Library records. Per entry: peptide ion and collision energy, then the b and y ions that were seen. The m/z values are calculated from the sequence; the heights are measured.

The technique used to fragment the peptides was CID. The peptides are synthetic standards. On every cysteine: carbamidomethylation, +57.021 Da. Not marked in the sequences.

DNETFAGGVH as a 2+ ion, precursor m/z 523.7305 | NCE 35
230.077 / 9% (b2);
255.145 / 1% (y2);
312.167 / 4% (y3);
344.674 / 2% (y7(2+));
359.120 / 13% (b3);
369.188 / 23% (y4);
409.196 / 12% (y8(2+));
440.225 / 26% (y5);
460.167 / 20% (b4);
466.217 / 100% (y9(2+));
587.294 / 27% (y6);
607.236 / 11% (b5);
678.273 / 9% (b6);
688.341 / 29% (y7);
735.294 / 5% (b7);
817.384 / 18% (y8);
891.384 / 2% (b9)

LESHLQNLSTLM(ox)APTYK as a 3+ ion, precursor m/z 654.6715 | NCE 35
243.134 / 4% (b2);
310.176 / 4% (y2);
411.224 / 12% (y3);
420.220 / 16% (y7(2+));
467.225 / 8% (b4);
468.251 / 60% (b8(2+));
470.744 / 24% (y8(2+));
508.277 / 72% (y4);
511.767 / 24% (b9(2+));
514.260 / 12% (y9(2+));
562.291 / 36% (b10(2+));
579.314 / 60% (y5);
580.309 / 28% (b5);
618.833 / 36% (b11(2+));
627.824 / 36% (y11(2+));
692.350 / 48% (b12(2+));
708.367 / 12% (b6);
726.349 / 100% (y6);
727.869 / 72% (b13(2+));
776.395 / 8% (b14(2+));
822.410 / 20% (b7);
826.919 / 8% (b15(2+));
839.433 / 32% (y7);
860.440 / 16% (y15(2+));
908.451 / 32% (b16(2+));
924.962 / 8% (y16(2+));
935.495 / 16% (b8);
940.481 / 36% (y8);
1022.527 / 16% (b9);
1027.513 / 36% (y9);
1123.574 / 8% (b10)

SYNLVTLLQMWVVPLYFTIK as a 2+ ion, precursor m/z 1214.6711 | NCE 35
361.245 / 2% (y3);
478.230 / 1% (b4);
508.313 / 4% (y4);
577.298 / 2% (b5);
671.376 / 6% (y5);
678.346 / 2% (b6);
698.888 / 2% (y11(2+));
784.460 / 2% (y6);
791.430 / 5% (b7);
819.460 / 2% (y13(2+));
881.513 / 100% (y7);
904.514 / 8% (b8);
926.526 / 3% (y15(2+));
976.060 / 4% (y16(2+));
980.582 / 82% (y8);
1032.572 / 9% (b9);
1079.650 / 47% (y9);
1089.623 / 3% (y18(2+));
1163.613 / 33% (b10);
1171.155 / 36% (y19(2+));
1265.729 / 52% (y10);
1349.692 / 16% (b11);
1396.770 / 27% (y11);
1448.761 / 33% (b12);
1524.828 / 27% (y12);
1547.829 / 40% (b13);
1637.912 / 16% (y13);
1750.996 / 4% (y14);
1757.966 / 3% (b15);
1852.044 / 7% (y15);
1921.029 / 4% (b16)

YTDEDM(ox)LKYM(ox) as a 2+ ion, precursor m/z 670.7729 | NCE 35
265.118 / 36% (b2);
329.117 / 83% (y2);
380.145 / 14% (b3);
416.683 / 4% (y6(2+));
457.212 / 86% (y3);
481.204 / 8% (y7(2+));
506.718 / 8% (b8(2+));
509.188 / 19% (b4);
538.717 / 19% (y8(2+));
570.296 / 49% (y4);
588.250 / 7% (b9(2+));
589.241 / 31% (y9(2+));
624.215 / 25% (b5);
717.331 / 46% (y5);
771.250 / 13% (b6);
832.358 / 67% (y6);
884.334 / 40% (b7);
961.401 / 29% (y7);
1012.429 / 54% (b8);
1076.427 / 100% (y8);
1175.493 / 33% (b9);
1177.475 / 8% (y9)

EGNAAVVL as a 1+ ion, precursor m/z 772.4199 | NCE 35
330.239 / 26% (y3);
372.151 / 3% (b4);
443.188 / 23% (b5);
542.257 / 97% (b6);
641.325 / 100% (b7)

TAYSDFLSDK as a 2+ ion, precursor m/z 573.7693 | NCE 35
173.092 / 10% (b2);
262.140 / 2% (y2);
336.155 / 8% (b3);
349.172 / 9% (y3);
423.187 / 3% (b4);
462.256 / 3% (y4);
487.727 / 45% (y8(2+));
523.245 / 3% (y9(2+));
538.214 / 5% (b5);
609.324 / 6% (y5);
685.283 / 2% (b6);
724.351 / 8% (y6);
798.367 / 4% (b7);
811.383 / 36% (y7);
885.399 / 2% (b8);
974.447 / 100% (y8);
1045.484 / 2% (y9)

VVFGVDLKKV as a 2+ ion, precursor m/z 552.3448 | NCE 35
199.144 / 14% (b2);
246.181 / 9% (y2);
346.213 / 3% (b3);
351.231 / 2% (y6(2+));
374.276 / 6% (y3);
379.742 / 3% (y7(2+));
403.234 / 6% (b4);
453.276 / 100% (y8(2+));
487.360 / 11% (y4);
493.805 / 32% (b9(2+));
502.302 / 46% (b5);
602.387 / 12% (y5);
617.329 / 6% (b6);
701.456 / 7% (y6);
730.413 / 10% (b7);
758.477 / 23% (y7);
858.508 / 10% (b8);
905.545 / 59% (y8);
986.603 / 5% (b9);
1004.614 / 3% (y9)

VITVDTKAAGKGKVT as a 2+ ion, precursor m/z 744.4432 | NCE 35
213.160 / 1% (b2);
314.207 / 4% (b3);
347.229 / 1% (y3);
379.226 / 1% (b7(2+));
404.250 / 4% (y4);
413.276 / 2% (b4);
414.745 / 2% (b8(2+));
430.272 / 1% (y9(2+));
478.774 / 1% (b10(2+));
480.795 / 2% (y10(2+));
528.303 / 10% (b5);
532.345 / 3% (y5);
538.309 / 3% (y11(2+));
542.822 / 1% (b11(2+));
571.332 / 2% (b12(2+));
587.843 / 8% (y12(2+));
589.367 / 11% (y6);
629.350 / 7% (b6);
635.380 / 58% (b13(2+));
638.367 / 25% (y13(2+));
660.404 / 7% (y7);
684.914 / 100% (b14(2+));
694.909 / 7% (y14(2+));
731.441 / 8% (y8);
757.445 / 2% (b7);
828.483 / 8% (b8);
859.536 / 11% (y9);
899.520 / 9% (b9);
956.541 / 9% (b10);
960.584 / 17% (y10);
1075.611 / 10% (y11);
1084.636 / 10% (b11);
1141.658 / 1% (b12);
1174.679 / 5% (y12);
1275.727 / 5% (y13)

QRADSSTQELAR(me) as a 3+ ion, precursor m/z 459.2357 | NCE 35
143.087 / 1% (b2(2+));
187.132 / 1% (y3(2+));
189.135 / 9% (y1);
251.653 / 1% (y4(2+));
260.172 / 18% (y2);
279.635 / 1% (b5(2+));
285.167 / 2% (b2);
315.682 / 19% (y5(2+));
323.151 / 3% (b6(2+));
356.204 / 12% (b3);
366.206 / 18% (y6(2+));
373.256 / 48% (y3);
409.722 / 6% (y7(2+));
437.704 / 51% (b8(2+));
453.238 / 66% (y8(2+));
471.231 / 3% (b4);
502.298 / 100% (y4);
510.751 / 9% (y9(2+));
546.270 / 3% (y10(2+));
558.263 / 18% (b5);
594.286 / 9% (b11(2+));
624.321 / 16% (y11(2+));
630.357 / 51% (y5);
645.295 / 9% (b6);
731.405 / 3% (y6);
746.343 / 12% (b7);
874.401 / 2% (b8)